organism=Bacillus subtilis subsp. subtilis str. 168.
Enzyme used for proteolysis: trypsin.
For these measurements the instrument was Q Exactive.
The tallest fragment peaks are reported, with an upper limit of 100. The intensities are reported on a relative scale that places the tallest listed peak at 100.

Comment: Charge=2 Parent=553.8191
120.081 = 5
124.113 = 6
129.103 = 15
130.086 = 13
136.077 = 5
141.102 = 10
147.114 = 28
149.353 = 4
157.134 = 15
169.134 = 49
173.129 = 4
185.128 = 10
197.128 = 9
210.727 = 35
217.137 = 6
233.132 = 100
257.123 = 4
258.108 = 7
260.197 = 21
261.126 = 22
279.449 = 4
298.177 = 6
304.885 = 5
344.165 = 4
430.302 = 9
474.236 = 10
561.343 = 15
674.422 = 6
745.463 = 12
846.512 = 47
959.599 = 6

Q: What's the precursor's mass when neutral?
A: Applying (m/z − 1.00728) × 2 yields 1105.624 Da.

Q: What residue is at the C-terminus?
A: K (lysine).

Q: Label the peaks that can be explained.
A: [(233.132, "a2+"), (846.512, "y8+"), (147.114, "y1+"), (261.126, "b2+"), (260.197, "y2+"), (157.134, "AI-CO internal"), (561.343, "y5+"), (129.103, "y1-H2O+"), (130.086, "y1-NH3+"), (745.463, "y7+"), (185.128, "AI internal"), (430.302, "y4+"), (197.128, "b2-CH4SO+"), (298.177, "b3-CH4SO+"), (674.422, "y6+"), (959.599, "y9+"), (344.165, "b3-H2O+")]

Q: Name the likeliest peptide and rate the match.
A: M[+15.9949]ITAIMGILK
Probability correct: 0.99

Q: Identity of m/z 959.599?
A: The ion y9+ accounts for m/z 959.599: the last 9 residues (ITAIMGILK), charge 1+.

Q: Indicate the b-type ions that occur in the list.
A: b2.

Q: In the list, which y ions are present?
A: y1, y2, y4, y5, y6, y7, y8 and y9.

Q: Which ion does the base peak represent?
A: Peak m/z 233.132 -> a2+: the first 2 residues (MI), charge 1+, minus CO.